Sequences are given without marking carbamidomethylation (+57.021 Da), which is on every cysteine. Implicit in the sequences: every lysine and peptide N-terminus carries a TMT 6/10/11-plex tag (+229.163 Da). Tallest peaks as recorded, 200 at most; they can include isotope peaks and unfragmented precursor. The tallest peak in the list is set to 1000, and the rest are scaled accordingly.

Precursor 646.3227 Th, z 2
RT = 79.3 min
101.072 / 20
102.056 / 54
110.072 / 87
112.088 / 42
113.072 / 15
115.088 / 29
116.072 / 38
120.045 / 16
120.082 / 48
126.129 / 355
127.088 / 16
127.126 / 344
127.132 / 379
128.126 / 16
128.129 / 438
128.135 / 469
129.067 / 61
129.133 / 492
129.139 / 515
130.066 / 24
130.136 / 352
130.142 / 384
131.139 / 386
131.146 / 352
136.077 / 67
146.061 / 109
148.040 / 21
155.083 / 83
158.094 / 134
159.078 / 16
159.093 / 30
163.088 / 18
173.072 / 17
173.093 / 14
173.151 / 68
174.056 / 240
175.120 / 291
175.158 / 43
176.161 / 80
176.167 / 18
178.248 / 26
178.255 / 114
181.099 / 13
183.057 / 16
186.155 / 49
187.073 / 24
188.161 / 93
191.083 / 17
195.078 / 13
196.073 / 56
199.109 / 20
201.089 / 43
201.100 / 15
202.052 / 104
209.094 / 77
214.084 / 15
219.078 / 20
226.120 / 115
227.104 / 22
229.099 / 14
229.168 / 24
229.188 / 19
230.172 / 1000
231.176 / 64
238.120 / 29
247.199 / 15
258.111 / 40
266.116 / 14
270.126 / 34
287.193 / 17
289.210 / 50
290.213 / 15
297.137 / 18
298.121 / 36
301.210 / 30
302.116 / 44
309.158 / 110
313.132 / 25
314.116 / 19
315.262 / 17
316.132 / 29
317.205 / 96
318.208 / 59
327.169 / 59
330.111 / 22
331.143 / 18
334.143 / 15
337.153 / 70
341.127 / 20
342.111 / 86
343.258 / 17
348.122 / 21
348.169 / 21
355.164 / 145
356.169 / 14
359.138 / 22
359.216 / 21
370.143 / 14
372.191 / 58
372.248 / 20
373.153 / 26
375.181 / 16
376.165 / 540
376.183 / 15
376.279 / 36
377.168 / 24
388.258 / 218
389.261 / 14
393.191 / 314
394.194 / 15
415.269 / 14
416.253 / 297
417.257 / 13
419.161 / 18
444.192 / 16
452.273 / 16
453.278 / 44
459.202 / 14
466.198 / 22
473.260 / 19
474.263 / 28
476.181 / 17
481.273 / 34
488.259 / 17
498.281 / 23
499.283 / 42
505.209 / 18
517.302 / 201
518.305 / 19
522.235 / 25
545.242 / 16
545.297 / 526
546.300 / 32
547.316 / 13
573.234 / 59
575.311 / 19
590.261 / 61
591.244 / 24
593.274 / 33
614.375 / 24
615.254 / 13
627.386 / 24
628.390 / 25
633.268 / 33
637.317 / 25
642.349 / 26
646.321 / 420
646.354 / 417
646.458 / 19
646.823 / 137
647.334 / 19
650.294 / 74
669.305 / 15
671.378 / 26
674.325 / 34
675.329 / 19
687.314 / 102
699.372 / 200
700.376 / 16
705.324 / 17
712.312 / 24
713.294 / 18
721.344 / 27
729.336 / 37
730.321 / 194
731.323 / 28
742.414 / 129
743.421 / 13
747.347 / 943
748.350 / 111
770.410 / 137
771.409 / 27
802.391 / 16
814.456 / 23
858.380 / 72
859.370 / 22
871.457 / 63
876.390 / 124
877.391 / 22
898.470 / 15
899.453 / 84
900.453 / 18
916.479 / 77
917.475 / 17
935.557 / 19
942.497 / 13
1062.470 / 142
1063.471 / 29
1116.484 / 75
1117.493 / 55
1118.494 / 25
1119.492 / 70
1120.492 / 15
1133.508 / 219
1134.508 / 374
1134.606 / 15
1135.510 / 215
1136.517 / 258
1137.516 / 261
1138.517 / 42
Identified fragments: y1 (175.120); y2 (393.191); y3 (522.235); y4 (593.274); y4++ (297.137); y5 (650.294); y6 (747.347); y7 (876.390); b1 (416.253); b2 (545.297); b3 (642.349); b4 (699.372); b5 (770.410); b6 (899.453); y1-NH3 (158.094); y2-H2O (375.181); y2-NH3 (376.165); y3-NH3 (505.209); y5-NH3 (633.268); y6-H2O (729.336); y6-NH3 (730.321); y7-H2O (858.380); y7-NH3 (859.370); a1 (388.258); a2 (517.302); a4 (671.378); a5 (742.414); a6 (871.457); prec-H2O++ (637.317); prec++ (646.321); internal GA-CO (101.072); internal PG-CO (127.088); internal GA (129.067); internal PG (155.083); internal AE-CO (173.093); internal EP-CO (199.109); internal AE (201.089); internal EP-H2O (209.094); internal PGA (226.120); internal EP (227.104); internal GAE (258.111); internal EW(+31.99)-H2O (330.111); internal EW(+31.99) (348.122); internal EPGA (355.164); internal AEW(+31.99) (419.161); internal GAEW(+31.99) (476.181); internal PGAEW(+31.99) (573.234); imm(E) (102.056); imm(R-NH3) (112.088); imm(W) (159.093); intact tag (230.172); tag reporter (126.129); tag reporter (127.126); tag reporter (127.132); tag reporter (128.126); tag reporter (128.129); tag reporter (128.135); tag reporter (129.133); tag reporter (129.139); tag reporter (130.136); tag reporter (130.142); tag reporter (131.139); tag reporter (131.146); intact tag 13C (231.176); internal EPGA 13C (356.169); y2-NH3 13C (377.168); a1 13C (389.261); y2 13C (394.194); b1 13C (417.257); a2 13C (518.305); b2 13C (546.300); prec++ 13C (646.823); b4 13C (700.376); y6-NH3 13C (731.323); a5 13C (743.421); y6 13C (748.350); b5 13C (771.409); y7 13C (877.391); b6 13C (900.453)
Matches:
- WEPGAEW(+31.99)R, probability 90%
Precursor mass error: +8.7 ppm
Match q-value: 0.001
Protein match: 4Fe-4S ferredoxin iron-sulfur binding domain protein (Dhaf_3360, B8G2M8)
Organism: Desulfitobacterium hafniense
Observed mass: 1290.631 Da

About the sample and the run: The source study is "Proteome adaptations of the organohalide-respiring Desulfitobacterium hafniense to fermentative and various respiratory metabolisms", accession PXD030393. Origin (species): Desulfitobacterium hafniense DCB-2. Conditions of this sample: strain: DCB-2; material: cells; extract: OFF-Gel peptide fraction; fraction: 02. The protease used was trypsin. Fragmentation was carried out by HCD, with Orbitrap Fusion Lumos as the instrument.